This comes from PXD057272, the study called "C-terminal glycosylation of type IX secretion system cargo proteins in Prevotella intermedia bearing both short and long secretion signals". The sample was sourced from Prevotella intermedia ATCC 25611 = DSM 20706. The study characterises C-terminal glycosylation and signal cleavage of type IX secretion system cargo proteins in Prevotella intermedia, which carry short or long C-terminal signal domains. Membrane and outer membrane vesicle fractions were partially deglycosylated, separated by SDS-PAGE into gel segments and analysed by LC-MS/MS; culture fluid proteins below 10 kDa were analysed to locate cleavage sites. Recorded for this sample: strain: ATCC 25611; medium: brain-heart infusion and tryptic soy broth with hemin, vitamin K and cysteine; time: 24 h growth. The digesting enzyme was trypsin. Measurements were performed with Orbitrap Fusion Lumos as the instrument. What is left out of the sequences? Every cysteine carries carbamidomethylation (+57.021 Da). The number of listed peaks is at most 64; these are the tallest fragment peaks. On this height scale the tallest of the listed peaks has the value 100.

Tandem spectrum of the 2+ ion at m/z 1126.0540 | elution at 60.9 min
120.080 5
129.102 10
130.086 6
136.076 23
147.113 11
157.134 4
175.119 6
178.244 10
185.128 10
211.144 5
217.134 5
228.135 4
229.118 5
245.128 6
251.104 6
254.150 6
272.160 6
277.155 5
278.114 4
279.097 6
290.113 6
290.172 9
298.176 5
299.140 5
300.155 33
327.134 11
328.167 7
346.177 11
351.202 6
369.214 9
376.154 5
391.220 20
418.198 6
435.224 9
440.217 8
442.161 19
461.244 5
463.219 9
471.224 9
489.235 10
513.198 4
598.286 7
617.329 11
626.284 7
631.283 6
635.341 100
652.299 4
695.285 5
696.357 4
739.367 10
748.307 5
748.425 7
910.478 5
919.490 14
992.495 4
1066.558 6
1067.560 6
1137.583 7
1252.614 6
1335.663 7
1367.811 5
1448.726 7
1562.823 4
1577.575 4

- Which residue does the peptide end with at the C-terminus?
  Residue: lysine (K).

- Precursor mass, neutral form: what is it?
  Taking the proton mass 1.00728 off the m/z and then multiplying by 2 gives 2250.093 Da.

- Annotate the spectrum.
  120.080 [F immonium], 129.102 [y1-H2O], 130.086 [y1-NH3], 136.076 [Y immonium], 147.113 [y1], 157.134 [a2], 185.128 [b2], 211.144 [internal IP], 217.134 [internal PF-CO], 228.135 [internal NI], 229.118 [internal LD], 245.128 [internal PF], 251.104 [internal DY-CO], 272.160 [a3], 277.155 [internal YL], 279.097 [internal DY], 290.172 [y2], 299.140 [internal YY-CO], 300.155 [b3], 327.134 [internal YY], 328.167 [internal PFT-H2O], 346.177 [internal PFT], 376.154 [internal LM[Oxidation]D], 391.220 [y3], 435.224 [a4], 440.217 [internal YYL], 442.161 [internal DYY], 463.219 [b4], 489.235 [internal LLM[Oxidation]D], 598.286 [a5], 617.329 [y5-H2O], 626.284 [b5], 635.341 [y5], 739.367 [b6], 748.425 [y6], 919.490 [y8], 1066.558 [y9], 1067.560 [y9 isotope], 1252.614 [y11], 1335.663 [y12-CH4SO]

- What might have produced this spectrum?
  {"ALDYYLLM[Oxidation]DAFGNIPFTE[Methyl]K": 0.90}

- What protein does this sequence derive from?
  RagB/SusD family nutrient uptake outer membrane protein (CTM46_03475, A0A2D3LMG8), residues 158 to 176; number of other genes with the same peptide: 10.

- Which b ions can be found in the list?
  b2, b3, b4, b5 and b6.

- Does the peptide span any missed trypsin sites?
  There are none.

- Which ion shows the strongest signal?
  The ion observed at m/z 635.341 is y5. It represents the last 5 residues (PFTEK), charge 1+.